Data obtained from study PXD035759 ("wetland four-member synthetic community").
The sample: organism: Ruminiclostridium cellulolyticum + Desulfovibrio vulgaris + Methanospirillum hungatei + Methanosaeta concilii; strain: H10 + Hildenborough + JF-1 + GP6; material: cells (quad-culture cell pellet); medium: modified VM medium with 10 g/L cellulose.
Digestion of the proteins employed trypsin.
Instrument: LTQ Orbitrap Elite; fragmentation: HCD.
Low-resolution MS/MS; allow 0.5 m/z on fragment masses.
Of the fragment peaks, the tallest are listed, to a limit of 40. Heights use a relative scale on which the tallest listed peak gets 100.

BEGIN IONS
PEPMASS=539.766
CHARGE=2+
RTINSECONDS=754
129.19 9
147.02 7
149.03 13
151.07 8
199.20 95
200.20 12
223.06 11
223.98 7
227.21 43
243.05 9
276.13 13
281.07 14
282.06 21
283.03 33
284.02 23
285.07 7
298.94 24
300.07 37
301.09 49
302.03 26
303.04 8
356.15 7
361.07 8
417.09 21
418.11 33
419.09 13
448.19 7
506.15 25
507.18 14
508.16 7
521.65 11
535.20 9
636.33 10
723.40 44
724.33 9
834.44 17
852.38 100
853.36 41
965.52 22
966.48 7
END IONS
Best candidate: LLESTSGDEK
Probability: 99%
Elemental formula: C44H75N11O20
Share of listed intensity explained: 50%
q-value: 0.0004
Neutral mass: 1077.517 Da
Marked peaks: {"y1": 147.02, "y2": 276.13, "y4": 448.19, "y5": 535.20, "y6": 636.33, "y7": 723.40, "y8": 852.38, "y9": 965.52, "b2": 227.21, "b3": 356.15, "y1-H2O": 129.19, "y8-H2O": 834.44, "a2": 199.20, "y7 isotope": 724.33, "y8 isotope": 853.36, "y9 isotope": 966.48}